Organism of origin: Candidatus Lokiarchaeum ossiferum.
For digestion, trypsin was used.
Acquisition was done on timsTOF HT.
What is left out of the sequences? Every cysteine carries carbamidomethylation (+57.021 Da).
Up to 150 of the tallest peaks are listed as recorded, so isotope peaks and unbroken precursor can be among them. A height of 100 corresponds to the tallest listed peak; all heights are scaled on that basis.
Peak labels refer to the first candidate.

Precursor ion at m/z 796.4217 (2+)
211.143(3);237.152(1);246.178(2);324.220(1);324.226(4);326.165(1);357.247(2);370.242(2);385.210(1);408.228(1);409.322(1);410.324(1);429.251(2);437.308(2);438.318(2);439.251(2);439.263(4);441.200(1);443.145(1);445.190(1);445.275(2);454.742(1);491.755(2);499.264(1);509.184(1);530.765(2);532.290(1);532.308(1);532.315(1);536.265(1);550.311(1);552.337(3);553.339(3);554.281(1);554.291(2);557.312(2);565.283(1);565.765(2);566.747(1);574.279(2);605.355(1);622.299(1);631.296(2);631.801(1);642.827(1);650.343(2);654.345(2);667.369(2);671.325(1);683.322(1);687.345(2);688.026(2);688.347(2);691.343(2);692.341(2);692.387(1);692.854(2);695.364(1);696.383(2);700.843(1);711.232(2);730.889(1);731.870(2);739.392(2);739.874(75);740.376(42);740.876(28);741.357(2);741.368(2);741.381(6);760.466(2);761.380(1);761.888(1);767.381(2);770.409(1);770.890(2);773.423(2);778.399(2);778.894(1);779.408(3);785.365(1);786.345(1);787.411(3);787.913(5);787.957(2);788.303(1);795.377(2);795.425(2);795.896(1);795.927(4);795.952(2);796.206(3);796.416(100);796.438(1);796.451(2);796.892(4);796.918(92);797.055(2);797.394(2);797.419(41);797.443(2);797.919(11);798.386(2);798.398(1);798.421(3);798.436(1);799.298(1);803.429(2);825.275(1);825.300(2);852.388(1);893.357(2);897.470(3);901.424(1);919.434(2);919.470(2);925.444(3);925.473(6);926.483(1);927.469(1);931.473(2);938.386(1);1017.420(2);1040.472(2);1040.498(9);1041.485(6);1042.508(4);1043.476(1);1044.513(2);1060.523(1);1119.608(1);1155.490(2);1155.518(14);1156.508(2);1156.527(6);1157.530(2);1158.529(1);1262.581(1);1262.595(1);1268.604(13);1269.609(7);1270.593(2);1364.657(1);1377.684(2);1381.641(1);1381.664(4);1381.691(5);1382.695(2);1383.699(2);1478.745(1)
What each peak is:
| m/z | ion |
|---|---|
| 211.143 | b2 |
| 324.226 | b3 |
| 437.308 | b4 |
| 445.275 | y4 |
| 532.308 | y5 |
| 552.337 | b5 |
| 554.281 | internal PLLDD |
| 667.369 | b6 |
| 683.322 | internal PLLDDE |
| 691.343 | y12^2 |
| 695.364 | y6 |
| 739.874 | y13^2 |
| 740.376 | y13^2 isotope |
| 740.876 | y13^2 2nd isotope |
| 741.381 | y13^2 3rd isotope |
| 778.399 | b7-H2O |
| 779.408 | y7-NH3 |
| 787.411 | precursor-H2O^2 |
| 787.913 | precursor-NH3^2 |
| 796.416 | precursor^2 |
| 897.470 | b8 |
| 925.473 | y8 |
| 926.483 | y8 isotope |
| 1040.498 | y9 |
| 1042.508 | b9-H2O |
| 1060.523 | b9 |
| 1155.518 | y10 |
| 1156.527 | y10 isotope |
| 1157.530 | y10 2nd isotope |
| 1158.529 | y10 3rd isotope |
| 1268.604 | y11 |
| 1269.609 | y11 isotope |
| 1364.657 | y12-NH3 |
| 1381.691 | y12 |
| 1382.695 | y12 isotope |
| 1383.699 | y12 2nd isotope |
| 1478.745 | y13 |
Leading candidate: IPLLDDETYSNLAK
Match confidence: 0.99
Could also be: none in contention
PTMs: none; Formula: C71H114N16O25; Monoisotopic mass: 1590.8141 Da; Error: +9.3 ppm; Cleavages seen: 9 of 13; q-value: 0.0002; Measured neutral mass: 1590.829 Da